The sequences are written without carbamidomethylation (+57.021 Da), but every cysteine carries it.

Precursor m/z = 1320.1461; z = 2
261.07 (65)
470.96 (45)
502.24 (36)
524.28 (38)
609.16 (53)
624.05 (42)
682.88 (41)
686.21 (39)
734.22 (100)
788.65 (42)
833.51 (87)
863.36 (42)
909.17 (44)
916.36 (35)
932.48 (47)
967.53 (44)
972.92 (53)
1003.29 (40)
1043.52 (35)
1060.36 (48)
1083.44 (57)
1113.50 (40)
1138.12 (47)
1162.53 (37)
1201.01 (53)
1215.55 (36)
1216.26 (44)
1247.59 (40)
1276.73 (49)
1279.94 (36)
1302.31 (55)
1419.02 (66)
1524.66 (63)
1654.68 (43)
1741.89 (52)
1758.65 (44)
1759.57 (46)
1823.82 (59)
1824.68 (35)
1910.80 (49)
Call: LM(ox)LQNISPSDAGEYTAVVGQLECK [90%]
Share of listed intensity explained: 28% | Backbone bonds with an ion: 8 of 23 | Protein: Titin (TTN, Q8WZ42) | Taxon: Homo sapiens | Order not shown by the fragments: L1-M2, L3-Q4, N5-I6, P8-D10, A11-A16, G19-K24
Marked peaks:
261.07 (65) b2
470.96 (45) none
502.24 (36) b4
524.28 (38) none
609.16 (53) none
624.05 (42) none
682.88 (41) none
686.21 (39) none
734.22 (100) y6
788.65 (42) none
833.51 (87) y7
863.36 (42) none
909.17 (44) none
916.36 (35) none
932.48 (47) y8
967.53 (44) none
972.92 (53) none
1003.29 (40) none
1043.52 (35) none
1060.36 (48) none
1083.44 (57) none
1113.50 (40) none
1138.12 (47) none
1162.53 (37) none
1201.01 (53) none
1215.55 (36) none
1216.26 (44) none
1247.59 (40) none
1276.73 (49) none
1279.94 (36) none
1302.31 (55) none
1419.02 (66) none
1524.66 (63) y14
1654.68 (43) none
1741.89 (52) none
1758.65 (44) none
1759.57 (46) none
1823.82 (59) y17
1824.68 (35) y17 13C
1910.80 (49) y18

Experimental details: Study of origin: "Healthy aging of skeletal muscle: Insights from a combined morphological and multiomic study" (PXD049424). Origin (species): Homo sapiens. Recorded for this sample: material: skeletal muscle biopsy; clinical group: healthy (no neuromuscular disorder); extract: whole tissue protein lysate, tryptic digest. The digest was prepared with trypsin. The mass spectrometer used was Orbitrap Fusion Lumos, with HCD as the fragmentation method. MS2 resolution: low (0.5 m/z tolerance).